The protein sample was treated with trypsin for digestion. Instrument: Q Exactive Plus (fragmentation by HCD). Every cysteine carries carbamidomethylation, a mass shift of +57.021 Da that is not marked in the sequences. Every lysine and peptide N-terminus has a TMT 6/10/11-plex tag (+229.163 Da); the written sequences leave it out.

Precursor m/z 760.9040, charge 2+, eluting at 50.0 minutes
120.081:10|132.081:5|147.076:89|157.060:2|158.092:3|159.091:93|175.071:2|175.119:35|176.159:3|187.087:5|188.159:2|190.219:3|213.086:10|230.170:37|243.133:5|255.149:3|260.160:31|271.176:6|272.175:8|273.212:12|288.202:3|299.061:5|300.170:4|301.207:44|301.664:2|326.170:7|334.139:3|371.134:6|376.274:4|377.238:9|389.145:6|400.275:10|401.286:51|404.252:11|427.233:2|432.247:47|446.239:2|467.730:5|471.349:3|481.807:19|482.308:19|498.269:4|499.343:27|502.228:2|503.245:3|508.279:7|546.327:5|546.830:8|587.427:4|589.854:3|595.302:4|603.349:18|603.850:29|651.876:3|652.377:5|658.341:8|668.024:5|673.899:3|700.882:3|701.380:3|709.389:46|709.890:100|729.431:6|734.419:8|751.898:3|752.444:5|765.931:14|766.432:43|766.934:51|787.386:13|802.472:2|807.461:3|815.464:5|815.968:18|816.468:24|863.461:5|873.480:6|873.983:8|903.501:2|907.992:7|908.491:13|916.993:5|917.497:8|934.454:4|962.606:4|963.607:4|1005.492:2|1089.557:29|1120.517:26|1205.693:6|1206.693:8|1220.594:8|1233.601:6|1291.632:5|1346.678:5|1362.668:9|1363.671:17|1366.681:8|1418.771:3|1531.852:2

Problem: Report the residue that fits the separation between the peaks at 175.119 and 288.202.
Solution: Observed difference: 113.083. Matching residue: leucine or isoleucine (L/I). Residue mass: 113.084.

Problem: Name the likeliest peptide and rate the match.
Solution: AMPEEFADLIR (confidence 0.99)

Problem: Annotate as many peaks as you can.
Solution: {"120.08": "imm(F)", "158.09": "y1-NH3+", "175.12": "y1+", "230.17": "intact tag", "271.18": "y2-NH3+", "273.21": "a1+", "288.20": "y2+", "301.21": "b1+", "334.14": "int FAD", "401.29": "y3+", "404.25": "a2+", "432.25": "b2+", "658.34": "b4+", "734.42": "y6+", "751.90": "precursor-H2O++", "787.39": "b5+", "863.46": "y7+", "934.45": "b6+", "1005.49": "b7+", "1089.56": "y9+", "1120.52": "b8+", "1220.59": "y10+", "1233.60": "b9+", "1346.68": "b10+"}

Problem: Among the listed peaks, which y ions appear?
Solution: y1, y2, y3, y6, y7, y9 and y10.

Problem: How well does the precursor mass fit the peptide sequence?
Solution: Taking 760.9027 as the calculated m/z, the error equals +1.8 ppm.

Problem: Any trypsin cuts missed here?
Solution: Missed cleavages: none.

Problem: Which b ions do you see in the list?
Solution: b1, b2, b4, b5, b6, b7, b8, b9 and b10.